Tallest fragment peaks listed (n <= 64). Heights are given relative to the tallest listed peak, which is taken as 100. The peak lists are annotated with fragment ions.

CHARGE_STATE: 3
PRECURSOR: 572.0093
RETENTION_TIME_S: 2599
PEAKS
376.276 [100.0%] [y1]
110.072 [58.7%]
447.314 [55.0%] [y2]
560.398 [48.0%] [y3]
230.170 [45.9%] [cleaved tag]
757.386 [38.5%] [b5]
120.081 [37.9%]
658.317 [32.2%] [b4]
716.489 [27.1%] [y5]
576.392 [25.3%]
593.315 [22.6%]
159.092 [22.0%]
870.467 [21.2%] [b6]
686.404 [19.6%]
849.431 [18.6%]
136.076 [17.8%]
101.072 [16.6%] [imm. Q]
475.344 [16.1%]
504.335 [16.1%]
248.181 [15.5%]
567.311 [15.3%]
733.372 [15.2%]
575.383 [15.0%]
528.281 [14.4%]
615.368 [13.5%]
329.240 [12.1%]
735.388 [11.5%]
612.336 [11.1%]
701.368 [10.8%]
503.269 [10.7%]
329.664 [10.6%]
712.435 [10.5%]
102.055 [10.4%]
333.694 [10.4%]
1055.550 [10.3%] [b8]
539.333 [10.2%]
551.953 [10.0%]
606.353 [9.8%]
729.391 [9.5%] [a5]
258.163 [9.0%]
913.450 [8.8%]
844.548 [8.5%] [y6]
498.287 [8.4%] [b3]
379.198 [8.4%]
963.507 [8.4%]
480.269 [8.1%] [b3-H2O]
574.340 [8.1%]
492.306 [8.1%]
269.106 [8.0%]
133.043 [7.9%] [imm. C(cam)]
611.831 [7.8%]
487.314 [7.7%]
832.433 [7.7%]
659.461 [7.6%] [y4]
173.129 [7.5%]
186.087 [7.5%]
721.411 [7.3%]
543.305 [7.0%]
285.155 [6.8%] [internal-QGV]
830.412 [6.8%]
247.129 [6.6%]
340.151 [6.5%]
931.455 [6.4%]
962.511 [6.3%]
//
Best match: (+229.16)-GPNC(+57.02)VIQGVIAK(+229.16) (confidence 0.99)
PTMs: a TMT 6/10/11-plex tag on the N-terminus, carbamidomethylation on C4 and a TMT 6/10/11-plex tag on K12; Molecular formula: C70[13C]8H134N18[15N]2O20S; Monoisotopic mass: 1713.0013 Da; Mass error: +2.8 ppm; Share of listed intensity explained: 42%; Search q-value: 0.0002; Residues whose order the peaks leave open: G1-N3

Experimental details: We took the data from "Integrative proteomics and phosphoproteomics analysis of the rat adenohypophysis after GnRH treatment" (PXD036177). Source species: Rattus norvegicus. Recorded for this sample: material: adenohypophysis; multiplexed conditions: negative control and GnRH (gonadorelin) treated. Protein digestion was performed with trypsin. The measurements used Q Exactive HF as the mass spectrometer and HCD for fragmentation.